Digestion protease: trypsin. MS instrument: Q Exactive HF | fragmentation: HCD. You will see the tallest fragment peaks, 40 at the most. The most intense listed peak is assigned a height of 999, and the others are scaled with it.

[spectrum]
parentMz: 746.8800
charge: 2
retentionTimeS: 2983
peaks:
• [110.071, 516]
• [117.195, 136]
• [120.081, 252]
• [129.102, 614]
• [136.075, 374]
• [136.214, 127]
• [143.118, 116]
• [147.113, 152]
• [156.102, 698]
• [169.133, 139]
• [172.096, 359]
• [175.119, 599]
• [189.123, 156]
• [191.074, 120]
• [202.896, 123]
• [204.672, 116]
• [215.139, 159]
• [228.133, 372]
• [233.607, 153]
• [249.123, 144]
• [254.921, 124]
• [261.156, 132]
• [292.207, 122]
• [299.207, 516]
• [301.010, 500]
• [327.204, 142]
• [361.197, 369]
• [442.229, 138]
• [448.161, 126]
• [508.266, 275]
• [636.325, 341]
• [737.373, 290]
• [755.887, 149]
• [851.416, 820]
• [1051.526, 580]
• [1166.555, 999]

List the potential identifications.
LGGVDK(+72.02)NTQFWR (confidence 90%)

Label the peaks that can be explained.
175.119 -> y1, 361.197 -> y2, 508.266 -> y3, 636.325 -> y4, 737.373 -> y5, 851.416 -> y6, 1051.526 -> y7, 1166.555 -> y8, 228.133 -> b3, 327.204 -> b4, 442.229 -> b5, 143.118 -> a2, 299.207 -> a4, 120.081 -> Imm-F

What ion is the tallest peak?
Ion: y8. m/z: 1166.555. Corresponds to the last 8 residues (DKNTQFWR), charge 1+.

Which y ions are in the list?
y1, y2, y3, y4, y5, y6, y7 and y8.

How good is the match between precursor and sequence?
The theoretical value, m/z 746.8808, yields a relative error of -1.1 ppm.